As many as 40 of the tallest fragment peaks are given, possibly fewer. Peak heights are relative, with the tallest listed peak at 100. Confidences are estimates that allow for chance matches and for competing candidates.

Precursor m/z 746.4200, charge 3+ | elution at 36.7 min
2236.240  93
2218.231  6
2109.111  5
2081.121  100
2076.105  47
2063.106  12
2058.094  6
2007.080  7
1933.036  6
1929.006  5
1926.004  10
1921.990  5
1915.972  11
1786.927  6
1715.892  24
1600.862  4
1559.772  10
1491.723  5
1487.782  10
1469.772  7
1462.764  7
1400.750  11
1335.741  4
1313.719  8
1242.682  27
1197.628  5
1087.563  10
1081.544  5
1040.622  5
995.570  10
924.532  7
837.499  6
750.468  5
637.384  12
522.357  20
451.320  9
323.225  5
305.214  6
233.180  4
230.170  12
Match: [TMTpro]-SK[TMTpro]SESDASSLDAK[TMTpro] - very strong
Calculated mass: 2236.2368 Da; Error: +0.6 ppm; Bonds covered: 8 of 12; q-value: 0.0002; Residues whose order the peaks leave open: S1-E4, S5-D6
Assigned peaks:
* 451.32 = y1+
* 522.36 = y2+
* 637.38 = y3+
* 750.47 = y4+
* 837.50 = y5+
* 924.53 = y6+
* 995.57 = y7+
* 1197.63 = y9+
* 1040.62 = b4+
* 1242.68 = b6+
* 1313.72 = b7+
* 1400.75 = b8+
* 1487.78 = b9+
* 1600.86 = b10+
* 1715.89 = b11+
* 1786.93 = b12+
* 1469.77 = b9-H2O+
* 305.21 = cleaved tag

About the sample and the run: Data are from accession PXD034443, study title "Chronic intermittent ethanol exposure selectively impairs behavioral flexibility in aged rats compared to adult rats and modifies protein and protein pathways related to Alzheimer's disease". The biological source of the sample is Rattus norvegicus. Sample conditions: material: hippocampus; time: young adult (8 weeks old at start); tmt mix: ethanol gavage and water gavage rats; fraction: 24. The enzyme used for digestion was trypsin. What were the spectra measured on? Q Exactive HF.